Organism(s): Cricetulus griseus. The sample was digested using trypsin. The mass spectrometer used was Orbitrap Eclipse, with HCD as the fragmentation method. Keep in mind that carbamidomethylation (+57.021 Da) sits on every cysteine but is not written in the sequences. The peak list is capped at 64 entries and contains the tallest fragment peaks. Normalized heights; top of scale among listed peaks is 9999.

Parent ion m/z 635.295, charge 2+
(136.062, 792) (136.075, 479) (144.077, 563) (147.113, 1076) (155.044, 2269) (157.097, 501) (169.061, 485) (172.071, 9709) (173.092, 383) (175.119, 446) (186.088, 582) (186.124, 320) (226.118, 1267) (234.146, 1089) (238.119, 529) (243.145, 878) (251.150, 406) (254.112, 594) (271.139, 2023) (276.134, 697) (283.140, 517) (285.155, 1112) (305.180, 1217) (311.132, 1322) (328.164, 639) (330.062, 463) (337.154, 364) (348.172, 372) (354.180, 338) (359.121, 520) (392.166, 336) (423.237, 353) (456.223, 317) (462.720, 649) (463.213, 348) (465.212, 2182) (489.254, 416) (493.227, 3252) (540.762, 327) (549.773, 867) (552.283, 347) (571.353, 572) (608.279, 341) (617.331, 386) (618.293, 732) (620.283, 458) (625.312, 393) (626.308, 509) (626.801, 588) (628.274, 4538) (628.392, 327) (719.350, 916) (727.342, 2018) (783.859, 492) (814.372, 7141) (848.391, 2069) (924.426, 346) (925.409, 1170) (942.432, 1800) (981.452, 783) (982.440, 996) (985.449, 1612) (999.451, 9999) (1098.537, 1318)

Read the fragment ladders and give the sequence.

Converting the precursor at m/z 635.295 (2+) to neutral mass gives 1268.575 Da.

y ions in order from the C-terminus, measured from water plus a proton (19.018):
y1 147.113: +128.095 = K
y2 234.146: +87.033 = S
y3 305.180: +71.034 = A
y4 465.212: +160.032 = C(+57.02)
y5 628.274: +163.062 = Y
y6 727.342: +99.068 = V
y7 814.372: +87.030 = S
y8 942.432: +128.060 = Q
y9 999.451: +57.019 = G
y10 1098.537: +99.086 = V
Whole peptide (MH+) minus the last y ion: 171.05 = possibly G + N (order not shown)

b ladder, starting at 1.007 for a proton, read from the N-terminus:
b2 172.071: +171.064 = possibly G + N (order not shown)
b3 271.139: +99.068 = V
b4 328.164: +57.025 = G
b5 456.223: +128.059 = Q

These steps get as far as [171.064]VGQSVYCASK, leaving the gaps open.

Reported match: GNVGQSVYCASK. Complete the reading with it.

Gap 171.064 -> GN (171.064)
Peptide mass: 1268.582 Da (calculated).

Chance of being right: 99%
Fragment assignments:
mz,ion
136.075,immonium Y
144.077,a2
147.113,y1
155.044,b2-17
157.097,int(VG)
172.071,b2
186.088,int(GQ)
234.146,y2
243.145,a3
254.112,b3-17
271.139,b3
285.155,int(VGQ)
305.180,y3
311.132,b4-17
328.164,b4
456.223,b5
462.720,y8-18^2+
463.213,y8-17^2+
465.212,y4
540.762,y10-18^2+
549.773,y10^2+
628.274,y5
727.342,y6
814.372,y7
924.426,y8-18
925.409,y8-17
942.432,y8
981.452,y9-18
982.440,y9-17
999.451,y9
1098.537,y10
Likely also present: TAIHEVMEQGR, 2+, precursor 635.81. Ions: b2 173.092, y1 175.119, b4 423.237, y5 620.283, y6 719.350, y7 848.391, y8 985.449